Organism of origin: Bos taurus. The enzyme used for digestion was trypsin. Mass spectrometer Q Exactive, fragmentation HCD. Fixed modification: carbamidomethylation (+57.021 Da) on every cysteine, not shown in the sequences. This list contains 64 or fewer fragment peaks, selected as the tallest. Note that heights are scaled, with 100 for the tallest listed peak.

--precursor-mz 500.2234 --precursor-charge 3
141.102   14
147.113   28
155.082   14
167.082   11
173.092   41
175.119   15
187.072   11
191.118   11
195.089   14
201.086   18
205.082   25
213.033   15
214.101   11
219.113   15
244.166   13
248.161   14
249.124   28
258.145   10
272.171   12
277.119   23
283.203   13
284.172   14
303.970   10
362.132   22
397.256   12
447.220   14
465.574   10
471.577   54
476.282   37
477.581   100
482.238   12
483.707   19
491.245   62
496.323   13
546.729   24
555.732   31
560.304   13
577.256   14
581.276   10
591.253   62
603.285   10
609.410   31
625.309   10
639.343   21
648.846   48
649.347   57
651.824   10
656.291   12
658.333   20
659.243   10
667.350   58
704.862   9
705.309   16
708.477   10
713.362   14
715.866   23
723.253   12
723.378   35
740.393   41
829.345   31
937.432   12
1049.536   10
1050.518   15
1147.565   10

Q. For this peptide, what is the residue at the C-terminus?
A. A = alanine.

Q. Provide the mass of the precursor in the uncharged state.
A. The neutral mass is 1497.648 Da, from (m/z − 1.00728) × 3.

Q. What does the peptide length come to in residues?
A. Length: 15 residues.

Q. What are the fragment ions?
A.
205.082	y2 +DA
195.089	b2 +HG
659.243	b6
829.345	b8 +AV
483.707	b9^2 +H
555.732	b11^2 +SG
591.253	b12^2 +A
705.309	b14^2 +LD
187.072	y2-H2O
937.432	y10-H2O
546.729	b11-H2O^2

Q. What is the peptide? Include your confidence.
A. HGGYEDAVHSGALDA
Match confidence: very strong, 99%

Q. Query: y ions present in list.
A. y2.

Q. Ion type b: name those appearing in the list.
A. b2, b6, b8, b9, b11, b12 and b14.

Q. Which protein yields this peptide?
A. T-complex protein 1 subunit alpha (TCP1, Q32L40), residues 542 to 556.